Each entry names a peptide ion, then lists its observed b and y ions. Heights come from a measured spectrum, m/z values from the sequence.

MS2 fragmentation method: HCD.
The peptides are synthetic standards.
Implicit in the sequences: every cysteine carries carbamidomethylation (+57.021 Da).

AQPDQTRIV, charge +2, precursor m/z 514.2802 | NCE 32
200.103   250 = b_2
387.271   20 = y_3
414.732   480 = y_7²⁺
488.319   50 = y_4
616.378   230 = y_5
731.405   180 = y_6
828.457   999 = y_7

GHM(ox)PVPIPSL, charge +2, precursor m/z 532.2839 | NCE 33
132.102   30 = y_1
195.088   100 = b_2
219.134   160 = y_2
269.626   10 = b_5²⁺
316.187   999 = y_3
318.152   110 = b_6²⁺
342.123   440 = b_3
374.694   20 = b_7²⁺
423.221   20 = b_8²⁺
439.176   30 = b_4
538.244   300 = b_5
635.297   60 = b_6
748.381   350 = b_7

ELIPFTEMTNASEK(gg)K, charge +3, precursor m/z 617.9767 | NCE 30
147.113   70 = y_1
243.134   410 = b_2
338.685   10 = y_5²⁺
356.218   60 = b_3
389.251   110 = y_2
446.230   20 = y_7²⁺
518.293   70 = y_3
605.325   230 = y_4
626.796   30 = y_10²⁺
676.362   130 = y_5
700.330   40 = y_11²⁺
748.856   999 = y_12²⁺
790.405   160 = y_6
805.398   140 = y_13²⁺
830.429   20 = b_7
891.453   220 = y_7
1022.494   120 = y_8
1151.536   80 = y_9
1252.584   180 = y_10
1399.652   30 = y_11

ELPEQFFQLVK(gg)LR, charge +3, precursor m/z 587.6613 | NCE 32
175.119   130 = y_1
243.134   150 = b_2
265.674   20 = y_3²⁺
288.203   220 = y_2
315.208   130 = y_4²⁺
371.750   50 = y_5²⁺
435.780   10 = y_6²⁺
509.314   20 = y_7²⁺
530.341   869 = y_3
582.848   20 = y_8²⁺
597.288   20 = b_5
629.409   999 = y_4
646.877   30 = y_9²⁺
742.493   809 = y_5
744.356   80 = b_6
759.925   420 = y_11²⁺
870.552   450 = y_6
891.425   80 = b_7
1017.620   320 = y_7
1019.483   20 = b_8
1164.689   210 = y_8
1231.636   20 = b_10
1292.747   110 = y_9
1421.790   10 = y_10

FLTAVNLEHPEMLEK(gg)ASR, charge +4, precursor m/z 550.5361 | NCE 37
175.119   160 = y_1
261.160   340 = b_2
262.151   130 = y_2
288.167   20 = y_4²⁺
333.188   360 = y_3
362.207   80 = b_3
409.230   20 = y_6²⁺
532.313   30 = b_5
575.326   300 = y_4
587.798   140 = y_9²⁺
656.327   260 = y_10²⁺
704.369   220 = y_5
720.849   50 = y_11²⁺
777.391   110 = y_12²⁺
817.453   140 = y_6
834.412   230 = y_13²⁺
883.946   180 = y_14²⁺
919.465   80 = y_15²⁺
948.493   130 = y_7
969.989   30 = y_16²⁺
1077.536   90 = y_8
1174.589   999 = y_9
1311.647   90 = y_10
1440.690   40 = y_11

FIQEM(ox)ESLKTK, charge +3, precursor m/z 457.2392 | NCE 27
147.113   122 = y_1
248.160   245 = y_2
261.160   306 = b_2
288.689   20 = y_5²⁺
376.255   143 = y_3
389.218   41 = b_3
426.728   102 = y_7²⁺
489.340   102 = y_4
491.250   184 = y_8²⁺
518.261   20 = b_4
555.279   999 = y_9²⁺
576.372   184 = y_5
611.821   408 = y_10²⁺
705.414   163 = y_6
852.450   122 = y_7
981.492   102 = y_8

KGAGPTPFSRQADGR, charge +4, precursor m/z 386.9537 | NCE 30
175.119   50 = y_1
232.140   330 = y_2
256.645   20 = b_6²⁺
314.182   420 = b_4
345.177   330 = y_9³⁺
347.167   10 = y_3
351.686   10 = y_6²⁺
395.202   210 = y_7²⁺
411.235   50 = b_5
468.736   519 = y_8²⁺
512.283   100 = b_6
517.262   999 = y_9²⁺
546.263   40 = y_5
567.786   30 = y_10²⁺